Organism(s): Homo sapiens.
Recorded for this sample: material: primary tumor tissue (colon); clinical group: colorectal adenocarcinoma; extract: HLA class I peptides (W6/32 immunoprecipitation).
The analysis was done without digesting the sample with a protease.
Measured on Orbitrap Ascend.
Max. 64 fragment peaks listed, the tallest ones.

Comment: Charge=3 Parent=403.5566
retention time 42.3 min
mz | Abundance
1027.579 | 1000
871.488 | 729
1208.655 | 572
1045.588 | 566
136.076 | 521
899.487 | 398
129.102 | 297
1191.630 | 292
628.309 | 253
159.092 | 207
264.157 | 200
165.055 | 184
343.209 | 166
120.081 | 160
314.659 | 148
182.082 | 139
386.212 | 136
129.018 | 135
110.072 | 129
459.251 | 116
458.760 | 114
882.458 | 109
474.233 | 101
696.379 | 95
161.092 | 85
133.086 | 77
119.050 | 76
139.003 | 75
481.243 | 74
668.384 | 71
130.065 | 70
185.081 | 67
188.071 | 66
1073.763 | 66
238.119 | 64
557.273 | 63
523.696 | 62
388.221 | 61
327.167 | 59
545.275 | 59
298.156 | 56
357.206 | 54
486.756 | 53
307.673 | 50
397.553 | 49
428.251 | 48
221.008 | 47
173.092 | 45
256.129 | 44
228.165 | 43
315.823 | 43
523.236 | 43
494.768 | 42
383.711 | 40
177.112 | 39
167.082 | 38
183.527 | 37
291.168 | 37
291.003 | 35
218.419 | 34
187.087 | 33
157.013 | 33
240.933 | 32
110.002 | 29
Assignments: 120.081 -> b2-17^2, 136.076 -> immonium Y, 159.092 -> immonium W, 182.082 -> y1, 264.157 -> b4^2, 307.673 -> b5^2, 357.206 -> b6^2, 397.553 -> parent-18^3, 696.379 -> b6-17, 871.488 -> a7, 882.458 -> b7-17, 899.487 -> b7, 1027.579 -> b8, 1208.655 -> parent
Best match: VRRDSVWKY
Posterior probability: 98%
Formula: C55H85N17O14
Calculated monoisotopic mass: 1207.6462 Da
Error: +1.5 ppm
Matched intensity: 48%
Bonds covered: 5 of 8
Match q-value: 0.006
From protein: Ephrin-B2 (EFNB2, P52799)
Taxon: Homo sapiens